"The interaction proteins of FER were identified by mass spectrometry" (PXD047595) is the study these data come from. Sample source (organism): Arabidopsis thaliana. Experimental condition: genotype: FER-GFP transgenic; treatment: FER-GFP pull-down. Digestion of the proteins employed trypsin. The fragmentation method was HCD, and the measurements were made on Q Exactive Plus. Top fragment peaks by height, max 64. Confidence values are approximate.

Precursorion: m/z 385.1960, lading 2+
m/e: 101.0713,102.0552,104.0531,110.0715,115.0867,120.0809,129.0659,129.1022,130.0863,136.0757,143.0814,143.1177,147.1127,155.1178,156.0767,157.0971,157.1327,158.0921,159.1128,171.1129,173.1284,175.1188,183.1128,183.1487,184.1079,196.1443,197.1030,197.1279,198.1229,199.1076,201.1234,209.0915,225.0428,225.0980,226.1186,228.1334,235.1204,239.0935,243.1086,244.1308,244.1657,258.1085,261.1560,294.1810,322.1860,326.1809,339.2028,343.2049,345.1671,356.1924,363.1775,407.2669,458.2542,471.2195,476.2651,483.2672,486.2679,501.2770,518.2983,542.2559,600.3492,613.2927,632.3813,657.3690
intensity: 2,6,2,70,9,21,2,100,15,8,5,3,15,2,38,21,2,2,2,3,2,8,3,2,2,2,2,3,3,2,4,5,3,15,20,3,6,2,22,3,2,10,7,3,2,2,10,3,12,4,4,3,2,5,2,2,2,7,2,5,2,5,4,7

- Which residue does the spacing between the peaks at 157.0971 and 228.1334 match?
  A difference of 71.0363 is observed; it matches alanine (A), residue mass 71.0371.

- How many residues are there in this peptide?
  A total of 8 residues.

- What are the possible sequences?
  GVAADLSH [confident, 99%]

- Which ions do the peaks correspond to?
  y1 156.0767
y2 243.1086
y3 356.1924
y4 471.2195
y5 542.2559
y6 613.2927
b2 157.0971
b3 228.1334
y2-H2O 225.0980
a2 129.1022
int AA-CO 115.0867
int AA 143.0814
int VA-CO 143.1177
int VA 171.1129
int LS-CO 173.1284
int LS-H2O 183.1128
int LS 201.1234
int AAD 258.1085
imm. H 110.0715

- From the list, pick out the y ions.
  y1, y2, y3, y4, y5 and y6.

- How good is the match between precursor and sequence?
  The calculated m/z equals 385.1956; accordingly, the error equals +1.1 ppm.